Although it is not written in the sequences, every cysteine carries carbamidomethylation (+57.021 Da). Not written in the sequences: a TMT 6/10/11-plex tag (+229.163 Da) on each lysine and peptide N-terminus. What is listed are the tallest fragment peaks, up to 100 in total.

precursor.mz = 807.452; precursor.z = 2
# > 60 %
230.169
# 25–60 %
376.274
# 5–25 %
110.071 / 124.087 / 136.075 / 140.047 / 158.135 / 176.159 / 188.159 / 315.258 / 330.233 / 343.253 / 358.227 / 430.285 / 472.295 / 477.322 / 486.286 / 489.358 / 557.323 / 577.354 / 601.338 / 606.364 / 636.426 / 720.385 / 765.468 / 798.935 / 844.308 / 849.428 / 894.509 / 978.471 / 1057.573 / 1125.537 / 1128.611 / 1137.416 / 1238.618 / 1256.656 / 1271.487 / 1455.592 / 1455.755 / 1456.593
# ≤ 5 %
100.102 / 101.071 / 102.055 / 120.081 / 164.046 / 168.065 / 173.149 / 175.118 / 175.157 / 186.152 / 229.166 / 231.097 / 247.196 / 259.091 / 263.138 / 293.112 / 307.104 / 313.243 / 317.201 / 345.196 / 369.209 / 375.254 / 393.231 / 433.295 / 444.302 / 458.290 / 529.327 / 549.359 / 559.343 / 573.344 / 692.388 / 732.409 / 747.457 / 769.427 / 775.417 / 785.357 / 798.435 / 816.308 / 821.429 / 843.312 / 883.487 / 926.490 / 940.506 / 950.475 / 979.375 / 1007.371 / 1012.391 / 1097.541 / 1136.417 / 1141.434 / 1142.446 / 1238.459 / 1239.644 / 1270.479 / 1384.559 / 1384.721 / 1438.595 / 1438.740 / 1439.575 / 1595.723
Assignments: imm Q 101.07 | imm E 102.06 | imm F 120.08 | imm Y 136.08 | tag ion 230.17 | a(1) 330.23 | b(1) 358.23 | y(1) 376.27 | a(2) 458.29 | b(2) 486.29 | y(2) 489.36 | a(3) 529.33 | b(3) 557.32 | y(3) 636.43 | a(4) 692.39 | b(4) 720.39 | y(4)-H2O 747.46 | y(4) 765.47 | p-NH3 2+ 798.94 | a(5) 821.43 | b(5) 849.43 | y(5) 894.51 | a(6) 950.48 | b(6) 978.47 | y(6) 1057.57 | a(7) 1097.54 | b(7) 1125.54 | y(7) 1128.61 | b(8) 1238.62 | y(8)-NH3 1239.64
Sequence: QQAYEEFLK
Conf.: 99%
Modified residues: only the fixed ones | Calculated mass: 1612.8867 Da | Explained intensity: 54% | Bonds covered: 8 of 8 | Source protein: Meiosis-specific nuclear structural protein 1 (NEMVEDRAFT_v1g176892, A7REQ0) | Position in protein: 203-211 | Protein's organism: Nematostella vectensis | Measured neutral mass: 1612.889 Da | Order not shown by the fragments: none

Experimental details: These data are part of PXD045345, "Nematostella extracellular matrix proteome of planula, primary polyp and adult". Sample source (organism): Nematostella vectensis. Sample conditions: material: decellularized mesoglea (extracellular matrix). Enzymatic digestion was performed using trypsin. Instrument = Q Exactive.